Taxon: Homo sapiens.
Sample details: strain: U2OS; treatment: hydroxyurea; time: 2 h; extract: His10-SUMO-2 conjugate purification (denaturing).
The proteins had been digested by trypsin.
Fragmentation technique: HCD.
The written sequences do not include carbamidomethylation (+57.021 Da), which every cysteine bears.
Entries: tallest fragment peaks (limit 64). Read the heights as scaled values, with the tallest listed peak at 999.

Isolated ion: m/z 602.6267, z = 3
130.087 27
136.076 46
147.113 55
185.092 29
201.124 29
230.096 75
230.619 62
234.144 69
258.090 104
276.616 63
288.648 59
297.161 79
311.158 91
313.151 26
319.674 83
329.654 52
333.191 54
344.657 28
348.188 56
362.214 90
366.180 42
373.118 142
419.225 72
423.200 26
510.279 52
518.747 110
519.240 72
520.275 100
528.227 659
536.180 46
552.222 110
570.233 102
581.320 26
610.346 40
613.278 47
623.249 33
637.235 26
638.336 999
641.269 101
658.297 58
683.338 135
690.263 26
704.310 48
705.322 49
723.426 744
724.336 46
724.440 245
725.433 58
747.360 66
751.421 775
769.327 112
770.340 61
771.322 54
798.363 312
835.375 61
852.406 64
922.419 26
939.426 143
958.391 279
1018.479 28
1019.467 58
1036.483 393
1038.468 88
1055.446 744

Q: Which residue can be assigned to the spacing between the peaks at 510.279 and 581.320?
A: The spacing comes out at 71.041. That corresponds to alanine (A), residue mass 71.037.

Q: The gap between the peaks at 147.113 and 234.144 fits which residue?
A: The observed gap, 87.031, agrees with the residue mass of serine (S), 87.032.

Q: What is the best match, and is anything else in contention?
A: PRAGQAGLPCDYTANSK
Probability: 0.99

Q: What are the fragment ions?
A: 638.336 -> b7 | 751.421 -> b8 | 723.426 -> a8 | 1055.446 -> y9 | 528.227 -> y9(2+) | 798.363 -> y7 | 958.391 -> y8 | 373.118 -> int PCD | 683.338 -> y6 | 258.090 -> int PC | 520.275 -> y5 | 311.158 -> b7-NH3(2+) | 319.674 -> b7(2+) | 230.096 -> int PC-CO | 419.225 -> y4 | 234.144 -> y2 | 348.188 -> y3 | 147.113 -> y1 | 510.279 -> b5 | 704.310 -> y13-NH3(2+) | 613.278 -> y11(2+) | 536.180 -> int PCDY | 136.076 -> Y immonium | 610.346 -> a7 | 130.087 -> y1-NH3 | 581.320 -> b6